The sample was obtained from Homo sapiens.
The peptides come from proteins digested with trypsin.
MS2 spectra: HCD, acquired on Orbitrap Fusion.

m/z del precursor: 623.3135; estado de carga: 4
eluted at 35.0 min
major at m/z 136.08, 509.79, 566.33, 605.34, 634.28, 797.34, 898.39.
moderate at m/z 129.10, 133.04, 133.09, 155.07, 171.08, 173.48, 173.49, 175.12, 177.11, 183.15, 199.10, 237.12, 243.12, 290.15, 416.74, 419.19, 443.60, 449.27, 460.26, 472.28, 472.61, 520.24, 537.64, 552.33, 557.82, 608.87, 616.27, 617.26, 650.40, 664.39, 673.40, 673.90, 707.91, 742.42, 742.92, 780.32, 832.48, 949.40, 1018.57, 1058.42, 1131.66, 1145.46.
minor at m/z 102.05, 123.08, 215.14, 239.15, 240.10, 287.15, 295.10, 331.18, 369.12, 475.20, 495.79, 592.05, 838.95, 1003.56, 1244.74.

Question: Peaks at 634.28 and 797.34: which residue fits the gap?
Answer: The gap equals 163.06 and corresponds to tyrosine (Y), which has a residue mass of 163.06.

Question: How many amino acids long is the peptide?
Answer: 22 residues.

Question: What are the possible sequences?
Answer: KVVSVHPGDVLITSC[Carbamidomethyl]TYNTEDR
How sure: 99%

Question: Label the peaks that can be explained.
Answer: Imm-E at 102.05, Imm-C(cam) at 133.04, Imm-Y at 136.08, y1 at 175.12, int IT at 215.14, y2 at 290.15, y3 at 419.19, b13+++ at 449.27, b9++ at 460.26, b10++ at 509.79, y4 at 520.24, b11-NH3++ at 557.82, b11++ at 566.33, y5-H2O at 616.27, y5-NH3 at 617.26, y5 at 634.28, b6 at 650.40, b13-H2O++ at 664.39, b13++ at 673.40, b13++ iso1 at 673.90, b14-H2O++ at 707.91, y6-NH3 at 780.32, y6 at 797.34, y7 at 898.39, b10 at 1018.57, y8 at 1058.42, b11 at 1131.66, y9 at 1145.46, b12 at 1244.74

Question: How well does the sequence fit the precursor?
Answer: The theoretical value, m/z 623.3128, yields a relative error of +1.1 ppm.

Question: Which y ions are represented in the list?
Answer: y1, y2, y3, y4, y5, y6, y7, y8 and y9.